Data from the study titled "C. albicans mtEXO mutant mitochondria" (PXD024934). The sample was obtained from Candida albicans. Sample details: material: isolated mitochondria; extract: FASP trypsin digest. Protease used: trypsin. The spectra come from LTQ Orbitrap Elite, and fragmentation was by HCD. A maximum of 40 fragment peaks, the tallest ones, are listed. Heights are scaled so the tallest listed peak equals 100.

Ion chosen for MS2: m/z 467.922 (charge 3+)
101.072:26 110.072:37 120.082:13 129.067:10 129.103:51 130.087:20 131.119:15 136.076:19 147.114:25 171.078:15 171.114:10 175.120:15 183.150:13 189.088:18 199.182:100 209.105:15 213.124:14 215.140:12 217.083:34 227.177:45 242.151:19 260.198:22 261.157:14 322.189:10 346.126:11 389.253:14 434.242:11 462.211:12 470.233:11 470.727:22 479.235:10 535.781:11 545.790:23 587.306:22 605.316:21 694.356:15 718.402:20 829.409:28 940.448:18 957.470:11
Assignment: TPLHEAHIELGGK
Probability: 90%
Also possible: nothing close
Elemental formula: C62H100N18O19; Calculated mass: 1400.7412 Da; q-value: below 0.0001; Protein: Aminomethyltransferase (GCV1, A0A1D8PPW9); Organism: Candida albicans
Peak assignments:
101.072 26 ?
110.072 37 imm H
120.082 13 ?
129.067 10 ?
129.103 51 y1-H2O
130.087 20 y1-NH3
131.119 15 ?
136.076 19 ?
147.114 25 y1
171.078 15 ?
171.114 10 a2
175.120 15 ?
183.150 13 ?
189.088 18 ?
199.182 100 ?
209.105 15 ?
213.124 14 ?
215.140 12 ?
217.083 34 ?
227.177 45 ?
242.151 19 ?
260.198 22 ?
261.157 14 y3
322.189 10 ?
346.126 11 ?
389.253 14 ?
434.242 11 y12^3
462.211 12 ?
470.233 11 ?
470.727 22 ?
479.235 10 ?
535.781 11 ?
545.790 23 y10^2
587.306 22 ?
605.316 21 ?
694.356 15 ?
718.402 20 ?
829.409 28 ?
940.448 18 ?
957.470 11 ?